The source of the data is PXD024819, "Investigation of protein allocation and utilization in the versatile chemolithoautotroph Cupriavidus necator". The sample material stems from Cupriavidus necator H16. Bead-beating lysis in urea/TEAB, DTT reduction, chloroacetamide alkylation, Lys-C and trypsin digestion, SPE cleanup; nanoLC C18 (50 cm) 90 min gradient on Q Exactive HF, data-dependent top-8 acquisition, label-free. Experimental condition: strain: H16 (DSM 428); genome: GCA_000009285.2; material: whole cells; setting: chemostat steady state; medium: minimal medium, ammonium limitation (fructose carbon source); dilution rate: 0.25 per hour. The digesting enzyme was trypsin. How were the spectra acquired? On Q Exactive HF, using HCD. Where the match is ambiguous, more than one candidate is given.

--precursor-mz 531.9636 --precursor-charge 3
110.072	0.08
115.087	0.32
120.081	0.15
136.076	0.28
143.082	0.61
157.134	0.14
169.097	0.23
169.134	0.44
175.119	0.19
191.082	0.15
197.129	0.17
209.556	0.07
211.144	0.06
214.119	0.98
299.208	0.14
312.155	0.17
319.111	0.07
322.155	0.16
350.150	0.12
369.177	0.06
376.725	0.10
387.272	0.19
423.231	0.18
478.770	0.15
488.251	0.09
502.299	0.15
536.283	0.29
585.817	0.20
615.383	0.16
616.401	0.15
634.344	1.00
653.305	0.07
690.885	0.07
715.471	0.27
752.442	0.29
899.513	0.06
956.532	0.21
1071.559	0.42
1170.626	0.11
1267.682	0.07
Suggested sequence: AAALPVDGFHIDLVR
Confidence in the match: 99%
Modifications: none | Monoisotopic mass: 1592.8675 Da | Error: +0.9 ppm | Backbone bonds with an ion: 12 of 14 | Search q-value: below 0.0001 | Stretches of unproven order: L13-V14
Identified fragments:
- 634.344: y11++
- 214.119: b3+
- 143.082: b2+
- 169.134: PV-CO internal
- 1071.559: y9+
- 115.087: a2+
- 752.442: y6+
- 536.283: y9++
- 956.532: y8+
- 585.817: y10++
- 175.119: y1+
- 387.272: y3+
- 312.155: PVD internal
- 197.129: PV internal
- 615.383: y5+
- 478.770: y8++
- 502.299: y4+
- 120.081: imm(F)
- 1170.626: y10+
- 376.725: y6++
- 110.072: imm(H)
- 653.305: PVDGFH internal
- 1267.682: y11+
- 690.885: y12++
- 211.144: LP internal
- 369.177: PVDG internal
- 899.513: y7+